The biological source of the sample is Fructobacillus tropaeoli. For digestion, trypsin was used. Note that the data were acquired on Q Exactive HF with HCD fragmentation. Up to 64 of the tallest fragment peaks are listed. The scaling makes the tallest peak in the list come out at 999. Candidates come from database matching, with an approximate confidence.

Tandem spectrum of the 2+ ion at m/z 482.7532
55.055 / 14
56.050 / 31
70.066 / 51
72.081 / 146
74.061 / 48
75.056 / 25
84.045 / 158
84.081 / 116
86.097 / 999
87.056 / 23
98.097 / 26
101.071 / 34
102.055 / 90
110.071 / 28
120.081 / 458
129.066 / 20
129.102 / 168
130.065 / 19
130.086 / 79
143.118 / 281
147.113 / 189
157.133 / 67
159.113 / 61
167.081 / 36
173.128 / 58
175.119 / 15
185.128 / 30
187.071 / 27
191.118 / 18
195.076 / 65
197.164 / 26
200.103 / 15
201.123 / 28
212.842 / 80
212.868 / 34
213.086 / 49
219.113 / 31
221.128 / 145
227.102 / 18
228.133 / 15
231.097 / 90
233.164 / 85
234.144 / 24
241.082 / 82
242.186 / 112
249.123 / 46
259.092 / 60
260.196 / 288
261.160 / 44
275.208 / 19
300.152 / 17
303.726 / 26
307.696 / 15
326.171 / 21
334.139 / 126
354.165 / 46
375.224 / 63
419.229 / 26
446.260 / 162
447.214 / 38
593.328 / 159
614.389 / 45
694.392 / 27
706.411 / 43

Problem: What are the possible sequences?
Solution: EELFADLK, probability 99%

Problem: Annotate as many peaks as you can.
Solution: 147.113: y1+, 260.196: y2+, 375.224: y3+, 446.260: y4+, 593.328: y5+, 706.411: y6+, 259.092: b2+, 129.102: y1-H2O+, 130.086: y1-NH3+, 242.186: y2-H2O+, 241.082: b2-H2O+, 354.165: b3-H2O+, 102.055: a1+, 231.097: a2+, 187.071: internal AD, 191.118: internal FA-CO, 219.113: internal FA, 233.164: internal LF-CO, 261.160: internal LF, 300.152: internal ADL, 334.139: internal FAD, 84.045: imm(E-H2O), 84.081: imm(K-NH3), 86.097: imm(L/I), 120.081: imm(F)

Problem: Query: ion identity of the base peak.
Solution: The ion imm(L/I) accounts for m/z 86.097: the immonium ion of leucine or isoleucine.